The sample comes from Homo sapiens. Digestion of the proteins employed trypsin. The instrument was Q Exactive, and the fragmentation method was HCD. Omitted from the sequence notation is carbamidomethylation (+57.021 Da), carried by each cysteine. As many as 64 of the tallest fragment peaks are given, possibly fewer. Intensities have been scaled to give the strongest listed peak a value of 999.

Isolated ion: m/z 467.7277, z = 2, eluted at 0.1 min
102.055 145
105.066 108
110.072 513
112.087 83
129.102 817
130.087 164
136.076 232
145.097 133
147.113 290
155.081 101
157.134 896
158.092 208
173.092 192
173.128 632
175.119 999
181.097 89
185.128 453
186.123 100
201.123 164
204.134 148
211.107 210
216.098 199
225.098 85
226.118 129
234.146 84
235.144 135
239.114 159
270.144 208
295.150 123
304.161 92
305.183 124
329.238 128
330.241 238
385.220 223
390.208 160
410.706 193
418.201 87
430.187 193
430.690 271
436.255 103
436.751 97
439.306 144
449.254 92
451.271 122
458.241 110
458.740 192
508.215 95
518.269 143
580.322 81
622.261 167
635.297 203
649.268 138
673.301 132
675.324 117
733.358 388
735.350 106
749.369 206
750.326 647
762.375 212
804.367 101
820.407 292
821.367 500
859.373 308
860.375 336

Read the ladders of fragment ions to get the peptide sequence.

The precursor, m/z 467.7277 with charge state 2+, has neutral mass 933.441 Da.

The y ladder begins at 19.018 (water plus a proton) and is read from the C-terminus:
y1 147.113: +128.095 = K
y2 234.146: +87.033 = S
y3 305.183: +71.037 = A
y(n) 635.297: +330.114 = an unresolved gap
y(n) 750.326: +115.029 = D
y(n) 821.367: +71.041 = A
MH+ exceeds the last y ion by 113.08, corresponding to L/I

These steps get as far as LAD[330.114]ASK, leaving the gaps open. Mass does not tell L from I, so L stands for either.

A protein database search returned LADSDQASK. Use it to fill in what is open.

330.114 Da is SDQ, whose residues add up to 330.118.
The peptide's calculated mass is 933.440 Da.

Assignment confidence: firm
Ion assignments:
ion	m/z
a2	157.134
y1-H2O	129.102
y7	750.326
y8	821.367
b2	185.128
y1	147.113
y6	635.297
y1-NH3	130.087
y3	305.183
y2	234.146